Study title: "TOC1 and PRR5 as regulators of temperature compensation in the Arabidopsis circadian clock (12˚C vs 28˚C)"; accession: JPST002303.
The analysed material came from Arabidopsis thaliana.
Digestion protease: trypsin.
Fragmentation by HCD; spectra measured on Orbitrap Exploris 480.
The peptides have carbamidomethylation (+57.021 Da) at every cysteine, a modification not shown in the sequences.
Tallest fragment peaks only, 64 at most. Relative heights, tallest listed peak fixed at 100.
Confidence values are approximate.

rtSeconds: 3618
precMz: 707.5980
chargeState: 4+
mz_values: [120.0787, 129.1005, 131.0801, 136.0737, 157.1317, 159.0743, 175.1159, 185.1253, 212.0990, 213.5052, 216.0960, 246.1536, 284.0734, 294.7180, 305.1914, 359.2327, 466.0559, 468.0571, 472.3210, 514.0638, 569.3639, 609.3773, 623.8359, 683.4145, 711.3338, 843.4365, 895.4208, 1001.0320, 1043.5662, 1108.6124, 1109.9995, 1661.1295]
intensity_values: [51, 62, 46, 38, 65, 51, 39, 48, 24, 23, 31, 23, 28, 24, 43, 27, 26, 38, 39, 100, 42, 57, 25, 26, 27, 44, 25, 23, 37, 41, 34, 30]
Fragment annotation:
y1 +R	175.1159
y3 +AL	359.2327
y4 +I	472.3210
y5 +H	609.3773
y5++	305.1914
y11	1108.6124
b2 +TG	159.0743
b3 +G	216.0960
b22++	1109.9995
a2	131.0801
internal GGP	212.0990
Imm-F	120.0787
Call: TGGPFGTM[Oxidation]RFDAEQAHGANSGIHIALR
Posterior probability: 60%
Observed mass: 2826.363 Da